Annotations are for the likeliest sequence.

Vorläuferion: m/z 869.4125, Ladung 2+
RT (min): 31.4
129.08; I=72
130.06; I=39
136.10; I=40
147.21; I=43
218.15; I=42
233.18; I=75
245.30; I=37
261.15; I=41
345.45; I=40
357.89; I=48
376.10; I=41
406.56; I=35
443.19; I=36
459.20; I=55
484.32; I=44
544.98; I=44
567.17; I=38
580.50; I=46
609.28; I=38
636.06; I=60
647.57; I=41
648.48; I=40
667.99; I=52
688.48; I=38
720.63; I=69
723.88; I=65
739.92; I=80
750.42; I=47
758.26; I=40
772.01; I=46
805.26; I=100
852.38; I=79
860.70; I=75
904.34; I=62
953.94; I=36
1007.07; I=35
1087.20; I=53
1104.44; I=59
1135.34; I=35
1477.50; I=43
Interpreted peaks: {"y(1) +K": 147.21, "y(2) +A": 218.15, "y(4) +LK": 459.20, "y(6) +ND": 688.48, "y(8) +TD": 904.34, "y(10) +EA": 1104.44, "y(13) +DEE": 1477.50, "b(2) +FL": 261.15, "b(3) +D": 376.10, "y(1)-H2O": 129.08, "a(2)": 233.18, "prec-H2O++": 860.70}
Top hit: FLDEEEATDNDLKAK
Match probability: 99%
Modifications: none
Calculated monoisotopic mass: 1736.8105 Da
Measured neutral mass: 1736.810 Da
Residues whose order the peaks leave open: F1-L2, E6-A7, T8-D9, N10-D11, L12-K13

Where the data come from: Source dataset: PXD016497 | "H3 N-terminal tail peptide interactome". The origin of the sample is Xenopus laevis. Recorded for this sample: material: egg extract; extract: biotinylated H3.3 N-terminal tail peptide pull-down, streptavidin beads. The proteins underwent trypsin digestion. Recorded with HCD fragmentation (instrument: Orbitrap Fusion). Fragment masses are of low resolution, good to about 0.5 m/z.